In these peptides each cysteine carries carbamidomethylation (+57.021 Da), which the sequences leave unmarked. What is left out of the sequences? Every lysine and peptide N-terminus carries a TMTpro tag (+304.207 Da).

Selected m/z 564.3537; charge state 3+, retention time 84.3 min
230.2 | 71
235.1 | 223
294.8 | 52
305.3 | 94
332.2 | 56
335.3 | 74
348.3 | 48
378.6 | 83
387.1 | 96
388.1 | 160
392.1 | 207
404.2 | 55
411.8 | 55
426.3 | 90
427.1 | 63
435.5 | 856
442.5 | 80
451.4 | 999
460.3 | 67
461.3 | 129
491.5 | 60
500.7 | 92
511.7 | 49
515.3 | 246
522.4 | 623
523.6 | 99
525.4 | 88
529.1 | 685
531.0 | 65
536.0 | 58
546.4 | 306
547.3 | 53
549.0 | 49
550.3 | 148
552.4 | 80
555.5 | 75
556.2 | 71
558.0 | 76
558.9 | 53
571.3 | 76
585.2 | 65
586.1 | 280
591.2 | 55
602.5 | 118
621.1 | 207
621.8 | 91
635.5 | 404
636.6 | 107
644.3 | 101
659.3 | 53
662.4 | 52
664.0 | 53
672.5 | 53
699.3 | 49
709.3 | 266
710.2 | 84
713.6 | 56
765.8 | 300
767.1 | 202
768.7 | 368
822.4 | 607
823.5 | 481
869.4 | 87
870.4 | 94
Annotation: 451.4 y1 +K, 522.4 y2 +A, 635.5 y3 +L, 869.4 y5 +PH, 435.5 y5++, 644.3 y9++, 404.2 b1 +V, 546.4 b3 +AA, 709.3 b4 +Y, 822.4 b5 +I, 411.8 b5++, 460.3 b6++ +P, 529.1 b7++ +H, 621.1 b9++ +LA, 547.3 b3 iso1, 636.6 y3 iso1, 710.2 b4 iso1
Sequence: VAAYIPHLAK
Match confidence: secure, 99%
Other contenders: none
Modified residues: only the fixed ones; Molecular formula: C68[13C]14H133N15[15N]4O18; Calculated monoisotopic mass: 1690.0427 Da; Precursor error: -2.0 ppm; Explained intensity: 51%; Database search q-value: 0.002; Source protein: Glutaminase liver isoform, mitochondrial (Gls2, Q571F8); Location: 179-188; Protein's organism: Mus musculus

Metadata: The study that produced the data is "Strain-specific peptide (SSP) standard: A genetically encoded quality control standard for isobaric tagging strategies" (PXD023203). Sampled organism(s): Mus musculus. Recorded for this sample: material: liver; mixed channels: liver from 8 mouse strains (129S1/SvImJ, A/J, C57BL/6J, CAST/EiJ, NOD/ShiLtJ, NZO/HlLtJ, PWK/PhJ, WSB/EiJ). Protease: trypsin. Spectra were acquired by CID fragmentation; the instrument was Orbitrap Eclipse. Fragments were measured at unit resolution, so match them within 0.5 m/z.